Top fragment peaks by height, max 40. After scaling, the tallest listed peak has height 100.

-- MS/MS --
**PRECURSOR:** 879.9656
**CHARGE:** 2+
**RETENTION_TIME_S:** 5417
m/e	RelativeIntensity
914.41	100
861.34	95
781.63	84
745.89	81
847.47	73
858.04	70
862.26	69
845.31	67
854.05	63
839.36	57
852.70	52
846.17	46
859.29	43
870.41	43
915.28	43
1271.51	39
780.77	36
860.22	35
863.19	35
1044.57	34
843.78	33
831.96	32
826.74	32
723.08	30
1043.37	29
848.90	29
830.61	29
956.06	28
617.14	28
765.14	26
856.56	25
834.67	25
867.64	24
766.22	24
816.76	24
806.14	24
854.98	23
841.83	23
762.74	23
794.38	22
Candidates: {"[Carbamidomethyl]-AVFIDLEPTVVDEVR": "outside chance"}
Observed mass: 1757.917 Da
Labelled peaks:
y5	617.14
y8	914.41
y9	1043.37
y11	1271.51
b7	845.31
b7 isotope	846.17
y8 isotope	915.28

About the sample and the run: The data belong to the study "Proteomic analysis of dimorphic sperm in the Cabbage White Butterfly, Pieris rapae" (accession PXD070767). Origin (species): Pieris rapae rapae. The study characterizes the sperm proteome of the Cabbage White butterfly, comparing fertilizing eupyrene sperm with anucleate apyrene sperm. Sperm morphs were separated by panning from wild-caught adult males, pooled three males per biological replicate (six per morph), and analyzed label-free with technical replicates. Sperm from ejaculatory duct separated by panning in PBS with protease inhibitor, pelleted; tryptic peptides on 50 cm PepMap C18, 240 min gradient, Orbitrap Fusion Lumos DDA positive mode, CID MS2; label-free quantification in Proteome Discoverer 2.4. Conditions of this sample: health: wild-caught adult male. The proteins had been digested by trypsin. Acquired on Orbitrap Fusion Lumos with CID. Fragments were measured at unit resolution, so match them within 0.5 m/z.